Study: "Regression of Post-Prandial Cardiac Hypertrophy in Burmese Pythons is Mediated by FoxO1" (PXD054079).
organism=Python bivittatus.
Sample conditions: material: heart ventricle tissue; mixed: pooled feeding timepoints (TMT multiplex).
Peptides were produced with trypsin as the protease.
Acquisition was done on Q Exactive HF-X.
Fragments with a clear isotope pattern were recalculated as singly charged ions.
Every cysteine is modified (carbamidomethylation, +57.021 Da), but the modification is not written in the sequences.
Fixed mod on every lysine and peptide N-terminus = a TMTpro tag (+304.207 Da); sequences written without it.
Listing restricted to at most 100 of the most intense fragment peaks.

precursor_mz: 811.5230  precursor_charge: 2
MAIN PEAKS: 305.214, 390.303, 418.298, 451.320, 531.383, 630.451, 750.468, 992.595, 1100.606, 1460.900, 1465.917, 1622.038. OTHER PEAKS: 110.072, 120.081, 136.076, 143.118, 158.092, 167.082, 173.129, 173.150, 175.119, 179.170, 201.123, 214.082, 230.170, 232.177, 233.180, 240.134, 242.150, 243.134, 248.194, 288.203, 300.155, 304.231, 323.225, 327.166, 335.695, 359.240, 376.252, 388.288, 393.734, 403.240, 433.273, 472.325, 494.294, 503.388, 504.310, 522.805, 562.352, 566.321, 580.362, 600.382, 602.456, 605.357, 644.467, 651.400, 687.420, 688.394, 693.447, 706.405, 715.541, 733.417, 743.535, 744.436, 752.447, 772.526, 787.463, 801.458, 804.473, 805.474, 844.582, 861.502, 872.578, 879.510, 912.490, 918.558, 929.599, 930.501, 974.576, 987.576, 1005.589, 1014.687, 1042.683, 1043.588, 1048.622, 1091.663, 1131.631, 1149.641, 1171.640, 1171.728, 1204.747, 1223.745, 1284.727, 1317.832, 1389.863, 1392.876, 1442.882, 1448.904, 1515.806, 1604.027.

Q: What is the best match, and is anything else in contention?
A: ILVLEGLEK (confidence 0.99)

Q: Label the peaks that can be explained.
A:
243.134 int(LE)
300.155 int(LEG)
305.214 cleaved tag
390.303 a1
418.298 b1
451.320 y1
503.388 a2
531.383 b2
562.352 y2-H2O
580.362 y2
602.456 a3
630.451 b3
693.447 y3
715.541 a4
743.535 b4
750.468 y4
844.582 a5
861.502 y5-H2O
872.578 b5
879.510 y5
929.599 b6
974.576 y6-H2O
992.595 y6
1014.687 a7
1042.683 b7
1091.663 y7
1171.728 b8
1204.747 y8
1622.038 prec